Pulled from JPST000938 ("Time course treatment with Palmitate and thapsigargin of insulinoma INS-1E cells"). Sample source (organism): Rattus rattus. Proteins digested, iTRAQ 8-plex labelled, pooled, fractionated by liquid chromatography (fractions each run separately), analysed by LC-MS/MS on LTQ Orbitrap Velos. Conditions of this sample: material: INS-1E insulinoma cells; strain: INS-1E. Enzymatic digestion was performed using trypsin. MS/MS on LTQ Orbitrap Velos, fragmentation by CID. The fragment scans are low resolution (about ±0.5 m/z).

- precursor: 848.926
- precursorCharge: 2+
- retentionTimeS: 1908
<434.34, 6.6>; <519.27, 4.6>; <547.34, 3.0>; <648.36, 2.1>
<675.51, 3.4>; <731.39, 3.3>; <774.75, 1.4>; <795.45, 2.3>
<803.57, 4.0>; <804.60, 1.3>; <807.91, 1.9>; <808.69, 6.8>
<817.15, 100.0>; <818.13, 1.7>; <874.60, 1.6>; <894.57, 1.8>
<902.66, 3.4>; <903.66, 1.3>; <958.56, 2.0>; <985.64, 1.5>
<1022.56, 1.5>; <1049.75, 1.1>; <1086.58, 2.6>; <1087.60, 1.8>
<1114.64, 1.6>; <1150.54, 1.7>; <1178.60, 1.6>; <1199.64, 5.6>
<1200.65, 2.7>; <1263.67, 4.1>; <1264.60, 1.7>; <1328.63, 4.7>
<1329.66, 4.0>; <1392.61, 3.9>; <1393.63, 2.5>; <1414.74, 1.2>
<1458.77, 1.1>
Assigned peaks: 519.27 y4, 648.36 y5, 795.45 y6, 1263.67 y10, 434.34 b1, 547.34 b2, 675.51 b3, 803.57 b4, 902.66 b5, 804.60 b4 M+1, 903.66 b5 M+1, 1264.60 y10 M+1
Likeliest peptide: [iTRAQ8plex]-ELQQVM[Oxidation]ESQER [almost certain]
Calculated monoisotopic mass: 1695.8405 Da
Matched intensity: 19%
Bond coverage: 7 of 10
Observed mass: 1695.837 Da
Order taken from the database: S8-R11